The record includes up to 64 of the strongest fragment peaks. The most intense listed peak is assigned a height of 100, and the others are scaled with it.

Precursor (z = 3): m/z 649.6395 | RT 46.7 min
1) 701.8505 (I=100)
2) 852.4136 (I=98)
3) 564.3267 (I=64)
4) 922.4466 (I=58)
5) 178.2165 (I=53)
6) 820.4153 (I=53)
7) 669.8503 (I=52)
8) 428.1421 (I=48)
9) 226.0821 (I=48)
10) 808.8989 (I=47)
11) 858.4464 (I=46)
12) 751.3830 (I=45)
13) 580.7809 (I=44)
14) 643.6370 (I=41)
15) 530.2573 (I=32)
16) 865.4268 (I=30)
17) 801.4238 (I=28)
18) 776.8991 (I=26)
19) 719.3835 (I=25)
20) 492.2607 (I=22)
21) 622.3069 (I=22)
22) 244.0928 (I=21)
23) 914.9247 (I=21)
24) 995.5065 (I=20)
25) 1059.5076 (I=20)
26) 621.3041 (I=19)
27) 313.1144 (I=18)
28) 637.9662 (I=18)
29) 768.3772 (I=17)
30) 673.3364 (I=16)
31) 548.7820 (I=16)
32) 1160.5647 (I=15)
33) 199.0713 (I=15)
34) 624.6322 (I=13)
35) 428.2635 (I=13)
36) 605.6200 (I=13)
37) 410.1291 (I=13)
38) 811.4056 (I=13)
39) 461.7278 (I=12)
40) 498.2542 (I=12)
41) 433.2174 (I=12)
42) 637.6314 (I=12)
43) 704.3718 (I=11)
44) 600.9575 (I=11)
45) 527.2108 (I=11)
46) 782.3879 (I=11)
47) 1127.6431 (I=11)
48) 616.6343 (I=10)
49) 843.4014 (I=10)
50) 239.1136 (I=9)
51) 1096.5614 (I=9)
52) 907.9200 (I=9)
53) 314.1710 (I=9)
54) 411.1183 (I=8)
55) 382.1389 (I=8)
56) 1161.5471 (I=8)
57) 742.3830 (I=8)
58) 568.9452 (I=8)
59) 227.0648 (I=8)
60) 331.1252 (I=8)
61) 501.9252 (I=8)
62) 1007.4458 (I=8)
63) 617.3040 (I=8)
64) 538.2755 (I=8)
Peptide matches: {"ENSDVK(+114.04)THGPFEAVM(+15.99)R": "99%"}
Mods: a diglycine remnant of ubiquitin on K6 and oxidation on M15; Monoisotopic mass: 1945.8952 Da; Error: +0.7 ppm; Share of listed intensity explained: 74%; Bond coverage: 11 of 15; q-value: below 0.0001; Taxon: Homo sapiens; Observed mass: 1945.897 Da
Interpreted peaks:
mz,ion
226.0821,b2-H2O
227.0648,b2-NH3
239.1136,int TH
244.0928,b2
313.1144,b3-H2O
331.1252,b3
428.1421,b4-H2O
428.2635,y4-CH4SO
433.2174,y7^2
461.7278,y8^2
492.2607,y4
498.2542,y9-CH4SO^2
527.2108,b5-H2O
530.2573,y9^2
538.2755,int K(+114.04)THG
548.7820,y10-CH4SO^2
580.7809,y10^2
621.3041,y5
643.6370,precursor-H2O^3
669.8503,y11-CH4SO^2
701.8505,y11^2
704.3718,y6-CH4SO
719.3835,y12-CH4SO^2
742.3830,y12-H2O^2
751.3830,y12^2
768.3772,y6
776.8991,y13-CH4SO^2
801.4238,y7-CH4SO
808.8989,y13^2
820.4153,y14-CH4SO^2
843.4014,y14-H2O^2
852.4136,y14^2
858.4464,y8-CH4SO
865.4268,y7
922.4466,y8
995.5065,y9-CH4SO
1059.5076,y9
1096.5614,y10-CH4SO
1160.5647,y10

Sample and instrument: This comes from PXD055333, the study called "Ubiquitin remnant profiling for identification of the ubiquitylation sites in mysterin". Source organism: Homo sapiens. The sample: strain: HEK293T; material: cells; genotype: mysterin wild type overexpression; extract: K-ε-GG ubiquitin remnant peptide enrichment. The proteins had been digested by trypsin. The mass spectrometer used was Orbitrap Fusion Lumos, with HCD as the fragmentation method.